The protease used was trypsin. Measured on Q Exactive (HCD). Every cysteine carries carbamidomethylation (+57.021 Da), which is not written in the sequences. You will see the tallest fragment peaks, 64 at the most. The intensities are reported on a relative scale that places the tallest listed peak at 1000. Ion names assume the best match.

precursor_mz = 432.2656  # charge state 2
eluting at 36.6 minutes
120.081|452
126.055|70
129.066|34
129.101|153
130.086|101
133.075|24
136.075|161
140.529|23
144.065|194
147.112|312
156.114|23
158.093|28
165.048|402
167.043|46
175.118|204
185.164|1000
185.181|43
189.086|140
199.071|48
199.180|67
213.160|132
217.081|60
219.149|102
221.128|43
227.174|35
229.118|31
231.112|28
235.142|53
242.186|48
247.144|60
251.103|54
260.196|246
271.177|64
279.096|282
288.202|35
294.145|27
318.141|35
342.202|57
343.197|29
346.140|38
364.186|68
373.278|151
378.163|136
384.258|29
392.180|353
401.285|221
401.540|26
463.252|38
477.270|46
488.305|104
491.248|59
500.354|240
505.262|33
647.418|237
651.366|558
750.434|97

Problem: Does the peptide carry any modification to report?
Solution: The answer is no.

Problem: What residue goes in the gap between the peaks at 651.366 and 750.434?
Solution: For a gap of 99.068, the match is valine (V), with residue mass 99.068.

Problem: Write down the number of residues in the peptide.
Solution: Number of residues: 7.

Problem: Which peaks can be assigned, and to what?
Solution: y1-H2O at 129.101 | y1-NH3 at 130.086 | imm(Y) at 136.075 | y1 at 147.112 | a2 at 185.164 | b2 at 213.160 | y2-H2O at 242.186 | y2 at 260.196 | internal-DLL at 342.202 | y3 at 373.278 | internal-VYD at 378.163 | internal-YDL at 392.180 | a4 at 463.252 | y4 at 488.305 | b4 at 491.248 | internal-YDLL at 505.262 | y5 at 651.366 | y6 at 750.434

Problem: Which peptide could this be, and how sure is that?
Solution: LVYDLLK
Confidence: 99%